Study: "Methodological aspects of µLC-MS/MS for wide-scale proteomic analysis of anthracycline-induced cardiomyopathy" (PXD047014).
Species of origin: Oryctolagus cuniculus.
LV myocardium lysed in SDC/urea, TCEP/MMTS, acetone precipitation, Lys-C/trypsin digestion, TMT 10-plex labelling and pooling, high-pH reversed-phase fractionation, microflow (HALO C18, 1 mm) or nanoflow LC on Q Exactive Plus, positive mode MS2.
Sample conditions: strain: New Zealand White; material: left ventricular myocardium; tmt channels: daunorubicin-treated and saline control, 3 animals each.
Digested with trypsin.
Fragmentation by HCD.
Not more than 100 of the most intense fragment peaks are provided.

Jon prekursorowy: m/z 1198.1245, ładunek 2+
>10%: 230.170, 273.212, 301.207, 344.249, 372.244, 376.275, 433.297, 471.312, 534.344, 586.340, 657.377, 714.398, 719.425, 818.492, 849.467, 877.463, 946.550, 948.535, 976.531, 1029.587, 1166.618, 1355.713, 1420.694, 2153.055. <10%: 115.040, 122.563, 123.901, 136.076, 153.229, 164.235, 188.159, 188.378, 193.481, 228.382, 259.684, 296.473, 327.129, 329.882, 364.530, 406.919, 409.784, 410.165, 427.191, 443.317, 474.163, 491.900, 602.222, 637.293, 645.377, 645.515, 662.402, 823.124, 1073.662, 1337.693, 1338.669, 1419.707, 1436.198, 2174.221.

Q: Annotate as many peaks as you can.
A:
y1 +K[+229.1629] 376.275
y2 +G 433.297
y3 +T 534.344
y4 +Q 662.402
y5 +G 719.425
y6 +V 818.492
y7 +Q 946.550
y11 1419.707
b1 +[+229.1629]-A 301.207
b2 +A 372.244
b3 +V 471.312
b4 +D 586.340
b5 +A 657.377
b6 +G 714.398
b7 +Y 877.463
b8 +V 976.531
y4-NH3 645.377
y8-CH4SO 1029.587
y11-CH4SO 1355.713
a1 273.212
a2 344.249
a3 443.317
a7 849.467
a8 948.535
internal PND 327.129
internal PNDM[+15.9949] 474.163
internal PNDM[+15.9949]Q 602.222
imm(Y) 136.076
tag ion 230.170

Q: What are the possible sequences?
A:
#1 [+229.1629]-AAVDAGYVPNDM[+15.9949]QVGQTGK[+229.1629] 99%

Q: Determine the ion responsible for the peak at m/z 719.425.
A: For m/z 719.425, the assignment is y5: the last 5 residues (GQTGK), charge 1+.

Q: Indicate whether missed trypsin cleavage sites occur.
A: Zero missed sites.

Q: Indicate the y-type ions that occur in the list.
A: y1, y2, y3, y4, y5, y6, y7 and y11.